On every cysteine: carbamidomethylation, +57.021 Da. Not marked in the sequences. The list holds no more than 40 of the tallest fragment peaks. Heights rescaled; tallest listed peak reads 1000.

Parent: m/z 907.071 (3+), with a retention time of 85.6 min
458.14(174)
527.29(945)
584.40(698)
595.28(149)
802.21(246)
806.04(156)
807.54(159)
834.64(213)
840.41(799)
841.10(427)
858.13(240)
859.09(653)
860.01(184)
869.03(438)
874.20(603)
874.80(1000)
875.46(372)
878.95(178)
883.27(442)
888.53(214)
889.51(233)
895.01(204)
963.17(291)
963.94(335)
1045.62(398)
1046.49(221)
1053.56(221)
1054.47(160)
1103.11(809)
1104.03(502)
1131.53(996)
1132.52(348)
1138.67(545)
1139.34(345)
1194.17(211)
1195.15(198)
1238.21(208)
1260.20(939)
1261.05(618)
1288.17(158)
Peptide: SIDQADFQGFTY[Phospho]VNPDFVHPDAR (tentative, 60%) / SIDQADFQGFT[Phospho]YVNPDFVHPDAR (tentative, 40%)
The site of the modification is ambiguous.
Protein's organism: Mus musculus
Neutral mass: 2718.191 Da
Peak assignments, assuming the first: 458.14 is y4, 595.28 is y5 +H, 1053.56 is y9, 527.29 is y9^2, 584.40 is y10^2 +N, 806.04 is y13^2 +TY[Phospho]V, 1045.62 is y17^2, 1103.11 is y18^2 +D, 1138.67 is y19^2 +A, 802.21 is y20^3 +Q, 1260.20 is y21^2 +D, 840.41 is y21^3, 1131.53 is b19^2, 963.17 is y16-H2O^2, 1054.47 is y9 M+1

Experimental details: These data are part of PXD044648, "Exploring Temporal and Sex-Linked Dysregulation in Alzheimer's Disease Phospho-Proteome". organism=Mus musculus. Sample details: material: hippocampus; time: 9 months of age; extract: TiO2-enriched phosphopeptides. Peptides were produced with trypsin as the protease. The mass spectrometer used was LTQ Orbitrap Elite, with CID as the fragmentation method. Fragment m/z values are accurate only to about 0.5.